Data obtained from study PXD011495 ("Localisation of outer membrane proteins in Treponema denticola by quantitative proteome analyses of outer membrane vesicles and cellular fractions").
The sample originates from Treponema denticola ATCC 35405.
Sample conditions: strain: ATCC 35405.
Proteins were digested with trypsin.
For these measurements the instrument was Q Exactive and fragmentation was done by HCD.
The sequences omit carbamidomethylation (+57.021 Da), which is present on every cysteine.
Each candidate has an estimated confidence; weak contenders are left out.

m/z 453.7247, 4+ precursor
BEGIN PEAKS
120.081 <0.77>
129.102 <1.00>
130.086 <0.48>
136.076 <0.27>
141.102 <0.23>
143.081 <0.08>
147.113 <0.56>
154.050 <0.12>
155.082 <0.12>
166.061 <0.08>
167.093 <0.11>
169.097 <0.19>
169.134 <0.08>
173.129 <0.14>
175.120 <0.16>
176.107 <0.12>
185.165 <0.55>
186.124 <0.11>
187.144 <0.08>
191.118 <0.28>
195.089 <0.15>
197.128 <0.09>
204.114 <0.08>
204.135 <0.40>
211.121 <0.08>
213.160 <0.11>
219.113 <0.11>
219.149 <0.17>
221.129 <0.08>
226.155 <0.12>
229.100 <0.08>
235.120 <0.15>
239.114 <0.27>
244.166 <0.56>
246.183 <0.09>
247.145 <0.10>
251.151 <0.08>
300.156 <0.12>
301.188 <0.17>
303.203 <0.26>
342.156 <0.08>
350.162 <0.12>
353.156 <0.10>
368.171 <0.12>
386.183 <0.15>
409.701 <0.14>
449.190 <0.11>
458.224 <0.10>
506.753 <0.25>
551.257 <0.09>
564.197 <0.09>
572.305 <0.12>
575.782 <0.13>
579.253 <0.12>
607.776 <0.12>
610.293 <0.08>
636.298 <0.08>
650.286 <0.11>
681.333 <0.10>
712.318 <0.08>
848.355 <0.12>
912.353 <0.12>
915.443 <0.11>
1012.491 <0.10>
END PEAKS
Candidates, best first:
  IVFTHPAESGHAM(+15.99)DVGK: 90%
Formula: C79H122N22O25S
Theoretical neutral mass: 1810.8672 Da
Mass error: +1.4 ppm
Explained intensity: 45%
Cleavages seen: 6 of 16
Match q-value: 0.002
Source protein: DUF4198 domain-containing protein (TDE_2058, Q73L08)
Organism: Treponema denticola
Observed mass: 1810.870 Da
Order not shown by the fragments: I1-V2, F3-H5, P6-H11, A12-D14
Peaks accounted for: 120.081 = Imm-F, 129.102 = y1-H2O, 130.086 = y1-NH3, 147.113 = y1, 185.165 = a2, 186.124 = y2-H2O, 204.135 = y2, 213.160 = b2, 303.203 = y3, 353.156 = int(SGHA), 368.171 = int(FTH-H2O), 386.183 = int(FTH), 572.305 = y6-CH4SO, 575.782 = y12-CH4SO++, 579.253 = int(PAESGH), 607.776 = y12++, 636.298 = y6